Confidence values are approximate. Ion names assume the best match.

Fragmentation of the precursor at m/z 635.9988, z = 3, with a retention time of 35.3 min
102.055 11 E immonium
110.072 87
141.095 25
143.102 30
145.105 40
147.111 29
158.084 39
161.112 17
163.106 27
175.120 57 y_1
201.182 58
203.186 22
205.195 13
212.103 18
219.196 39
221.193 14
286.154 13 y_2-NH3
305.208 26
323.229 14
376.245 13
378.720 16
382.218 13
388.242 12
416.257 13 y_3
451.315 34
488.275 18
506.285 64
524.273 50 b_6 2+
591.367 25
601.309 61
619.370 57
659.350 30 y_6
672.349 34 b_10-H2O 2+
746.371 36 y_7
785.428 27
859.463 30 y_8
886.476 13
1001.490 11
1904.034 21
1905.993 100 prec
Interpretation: (+304.21)-ERNVEDLSGGELQR - highly likely
Formula: C71[13C]7H132N25[15N]O29
Monoisotopic mass: 1904.9859 Da
Intensity explained: 30%
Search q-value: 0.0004
Source protein: ATP-binding cassette sub-family E member 1 (ABCE1, P61221)
Measured neutral mass: 1904.975 Da

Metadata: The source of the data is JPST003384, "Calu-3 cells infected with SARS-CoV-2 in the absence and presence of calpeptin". The biological source of the sample is Homo sapiens. Conditions of this sample: strain: Calu-3; material: cells. The proteins had been digested by trypsin. Spectrometer: TripleTOF 5600.